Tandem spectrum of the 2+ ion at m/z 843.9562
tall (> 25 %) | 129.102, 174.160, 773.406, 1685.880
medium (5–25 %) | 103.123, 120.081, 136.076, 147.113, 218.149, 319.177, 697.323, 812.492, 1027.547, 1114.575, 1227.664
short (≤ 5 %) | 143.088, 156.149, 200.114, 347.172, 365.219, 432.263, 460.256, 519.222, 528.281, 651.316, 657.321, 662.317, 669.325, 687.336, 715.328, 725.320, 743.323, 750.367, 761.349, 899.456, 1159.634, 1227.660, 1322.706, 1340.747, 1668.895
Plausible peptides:
* AAGFLLSKELEYFAK - confident, 99%
Calculated monoisotopic mass: 1685.9029 Da | Precursor mass error: -3.0 ppm | Share of listed intensity explained: 34% | Backbone bonds with an ion: 10 of 14 | Precursor neutral mass: 1685.898 Da
Marked peaks:
* 129.10 = y1-H2O
* 1114.58 = y9
* 120.08 = imm. F
* 136.08 = imm. Y
* 319.18 = a4
* 147.11 = y1
* 1027.55 = y8
* 218.15 = y2
* 899.46 = y7
* 1159.63 = b11
* 1340.75 = y11
* 347.17 = b4
* 460.26 = b5
* 528.28 = y4
* 1322.71 = b12
* 432.26 = a5
* 365.22 = y3
* 657.32 = y5
* 1227.66 = y10

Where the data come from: Digestion enzyme: trypsin.